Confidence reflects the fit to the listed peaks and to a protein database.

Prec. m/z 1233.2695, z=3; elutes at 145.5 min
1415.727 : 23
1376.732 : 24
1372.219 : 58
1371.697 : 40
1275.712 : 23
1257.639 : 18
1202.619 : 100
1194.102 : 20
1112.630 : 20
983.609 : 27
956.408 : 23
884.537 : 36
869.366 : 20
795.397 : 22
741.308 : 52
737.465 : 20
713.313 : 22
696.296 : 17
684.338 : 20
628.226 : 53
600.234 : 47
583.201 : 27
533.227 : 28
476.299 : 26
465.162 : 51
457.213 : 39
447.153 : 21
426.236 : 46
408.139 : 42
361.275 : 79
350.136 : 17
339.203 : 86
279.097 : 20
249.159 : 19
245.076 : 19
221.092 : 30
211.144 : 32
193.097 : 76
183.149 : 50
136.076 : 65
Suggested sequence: GYEDYLQSPLQPLMDNLESQTYEVFEK(+4)DPIK(+4)
Estimated confidence: very high
Modified residues: a SILAC label on K27 and a SILAC label on K31; Bond coverage: 16 of 30; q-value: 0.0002; Source protein: Protein arginine N-methyltransferase 5 (PRMT5, O14744); Location: 303-333; Organism: Homo sapiens; Neutral mass: 3696.787 Da; Order taken from the database: G1-Y2, P9-Q11, P12-Q20, E26-K27, P29-K31
Peak assignments:
1415.727 : 23 "unknown"
1376.732 : 24 "y11"
1372.219 : 58 "unknown"
1371.697 : 40 "y23^2"
1275.712 : 23 "y10"
1257.639 : 18 "y21-H2O^2"
1202.619 : 100 "y20^2"
1194.102 : 20 "y20-NH3^2"
1112.630 : 20 "y9"
983.609 : 27 "y8"
956.408 : 23 "b8"
884.537 : 36 "y7"
869.366 : 20 "b7"
795.397 : 22 "unknown"
741.308 : 52 "b6"
737.465 : 20 "y6"
713.313 : 22 "a6"
696.296 : 17 "unknown"
684.338 : 20 "internal-PLMDNL"
628.226 : 53 "b5"
600.234 : 47 "a5"
583.201 : 27 "unknown"
533.227 : 28 "unknown"
476.299 : 26 "y4"
465.162 : 51 "b4"
457.213 : 39 "internal-PLMD"
447.153 : 21 "b4-H2O"
426.236 : 46 "internal-LQSP"
408.139 : 42 "internal-YED"
361.275 : 79 "y3"
350.136 : 17 "b3"
339.203 : 86 "internal-PLQ"
279.097 : 20 "internal-DY"
249.159 : 19 "unknown"
245.076 : 19 "internal-ED"
221.092 : 30 "b2"
211.144 : 32 "internal-PL"
193.097 : 76 "a2"
183.149 : 50 "internal-PL-CO"
136.076 : 65 "immonium Y"

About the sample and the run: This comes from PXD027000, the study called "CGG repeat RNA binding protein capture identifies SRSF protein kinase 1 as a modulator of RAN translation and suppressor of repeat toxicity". Material from Homo sapiens was analysed. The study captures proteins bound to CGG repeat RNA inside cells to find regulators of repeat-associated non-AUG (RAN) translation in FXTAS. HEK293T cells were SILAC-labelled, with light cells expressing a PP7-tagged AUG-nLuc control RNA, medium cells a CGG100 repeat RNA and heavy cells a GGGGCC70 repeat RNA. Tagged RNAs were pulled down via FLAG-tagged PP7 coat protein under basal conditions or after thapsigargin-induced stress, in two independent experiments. The sample: strain: HEK293T; material: cells; extract: FLAG pull-down of PP7-tagged RNA. Proteins were cut into peptides with trypsin. Instrument: Orbitrap Fusion (fragmentation by HCD).